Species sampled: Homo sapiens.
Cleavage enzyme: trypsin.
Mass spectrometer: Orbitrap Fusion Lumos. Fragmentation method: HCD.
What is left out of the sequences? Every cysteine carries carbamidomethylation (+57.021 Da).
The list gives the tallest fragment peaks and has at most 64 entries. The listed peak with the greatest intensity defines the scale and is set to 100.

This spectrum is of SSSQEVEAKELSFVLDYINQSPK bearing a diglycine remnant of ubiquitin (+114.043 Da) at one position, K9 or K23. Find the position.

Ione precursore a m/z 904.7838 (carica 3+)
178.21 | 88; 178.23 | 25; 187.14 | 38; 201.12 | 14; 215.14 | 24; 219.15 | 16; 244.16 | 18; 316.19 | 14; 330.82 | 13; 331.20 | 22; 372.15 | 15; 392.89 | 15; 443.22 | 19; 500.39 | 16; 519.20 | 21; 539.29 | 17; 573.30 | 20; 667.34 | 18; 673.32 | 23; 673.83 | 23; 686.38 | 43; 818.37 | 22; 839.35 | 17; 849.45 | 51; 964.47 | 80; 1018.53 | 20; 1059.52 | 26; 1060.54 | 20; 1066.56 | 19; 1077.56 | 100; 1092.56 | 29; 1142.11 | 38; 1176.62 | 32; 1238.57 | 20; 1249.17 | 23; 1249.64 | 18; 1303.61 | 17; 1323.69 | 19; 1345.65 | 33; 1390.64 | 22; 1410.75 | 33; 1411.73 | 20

The ion evidence from y7 at 849.45, y8 at 964.47 and y9 at 1077.56 matches a modified K9 and not a modification on K23. The modified site is K9, giving SSSQEVEAK(gg)ELSFVLDYINQSPK.

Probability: 99%
Identified fragments: LS internal at 201.12 | y2 at 244.16 | y3 at 331.20 | b4-18 at 372.15 | EAK(gg) internal at 443.22 | b5 at 519.20 | y9^2 at 539.29 | y5 at 573.30 | y6 at 686.38 | y7 at 849.45 | y8 at 964.47 | y9-17 at 1060.54 | y9 at 1077.56 | y10 at 1176.62 | y11 at 1323.69 | y12 at 1410.75